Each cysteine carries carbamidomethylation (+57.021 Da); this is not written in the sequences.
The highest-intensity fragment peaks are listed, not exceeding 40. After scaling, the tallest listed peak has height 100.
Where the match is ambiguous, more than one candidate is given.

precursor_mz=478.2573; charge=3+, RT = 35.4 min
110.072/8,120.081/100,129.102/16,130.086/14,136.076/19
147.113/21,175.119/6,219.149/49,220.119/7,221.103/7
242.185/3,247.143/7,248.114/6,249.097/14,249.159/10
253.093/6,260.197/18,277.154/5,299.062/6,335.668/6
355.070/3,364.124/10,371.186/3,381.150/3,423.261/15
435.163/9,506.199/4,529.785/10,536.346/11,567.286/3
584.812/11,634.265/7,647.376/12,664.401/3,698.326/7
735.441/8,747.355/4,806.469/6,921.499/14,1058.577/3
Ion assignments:
mz,ion
147.113,y1 +K
260.197,y2 +L
423.261,y3 +Y
536.346,y4 +L
664.401,y5 +Q
735.441,y6 +A
806.469,y7 +A
921.499,y8 +D
1058.577,y9 +H
529.785,y9++
247.143,b2 +FV
698.326,b6
129.102,y1-H2O
130.086,y1-NH3
242.185,y2-H2O
647.376,y5-NH3
584.812,y10-H2O++
219.149,a2
249.159,LY-CO internal
253.093,HD internal
277.154,LY internal
381.150,QHD internal
110.072,Imm-H
120.081,Imm-F
136.076,Imm-Y
Match: FVQHDAAQLYLK, 99%
Monoisotopic mass: 1431.7510 Da
Mass error: -0.7 ppm
Share of listed intensity explained: 80%
Protein: Ubl carboxyl-terminal hydrolase 18 (USP18, Q9UMW8)
Species: Homo sapiens
Precursor neutral mass: 1431.750 Da

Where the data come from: The biological source of the sample is Homo sapiens. The data were collected using HCD fragmentation.